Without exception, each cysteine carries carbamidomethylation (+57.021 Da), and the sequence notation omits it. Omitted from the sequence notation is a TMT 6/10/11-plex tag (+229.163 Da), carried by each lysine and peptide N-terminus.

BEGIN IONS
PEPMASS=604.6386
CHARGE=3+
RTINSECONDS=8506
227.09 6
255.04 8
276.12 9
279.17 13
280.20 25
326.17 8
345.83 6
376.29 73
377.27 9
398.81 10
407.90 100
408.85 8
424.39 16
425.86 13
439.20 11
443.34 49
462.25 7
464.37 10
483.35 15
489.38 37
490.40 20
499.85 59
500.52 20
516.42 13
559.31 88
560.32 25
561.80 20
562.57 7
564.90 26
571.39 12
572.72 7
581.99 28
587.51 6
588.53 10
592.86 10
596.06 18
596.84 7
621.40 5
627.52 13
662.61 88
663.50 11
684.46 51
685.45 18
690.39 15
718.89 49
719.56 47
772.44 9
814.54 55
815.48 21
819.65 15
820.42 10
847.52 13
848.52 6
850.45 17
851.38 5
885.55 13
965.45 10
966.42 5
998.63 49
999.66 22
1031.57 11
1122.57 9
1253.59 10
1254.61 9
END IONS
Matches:
1) DLLLYDCMPWTR - secure, 99%
Modified residues: only the fixed ones | Monoisotopic mass: 1810.8949 Da | Precursor error: -0.5 ppm | Protein's organism: Homo sapiens | Precursor neutral mass: 1810.894 Da | Residues the ladder does not order: D1-L3
Peak annotations:
559.31,y4
684.46,b4
564.90,y8^2+
560.32,y4 M+1
280.20,y4^2+
561.80,b7^2+
685.45,b4 M+1
850.45,y6
690.39,y5
483.35,y7^2+
819.65,b11^2+
627.52,b8^2+
847.52,b5
425.86,y6^2+
571.39,b3
1253.59,b8
965.45,y7
1122.57,b7
276.12,y2
1254.61,b8 M+1
462.25,y3
345.83,y5^2+
848.52,b5 M+1
621.40,y9^2+
966.42,y7 M+1
851.38,y6 M+1

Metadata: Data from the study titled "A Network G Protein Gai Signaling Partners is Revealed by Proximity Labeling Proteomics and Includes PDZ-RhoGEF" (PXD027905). Material from Homo sapiens was analysed. Proteolysis: trypsin. Recorded with CID fragmentation (instrument: Orbitrap Fusion). Low-resolution MS/MS; allow 0.5 m/z on fragment masses.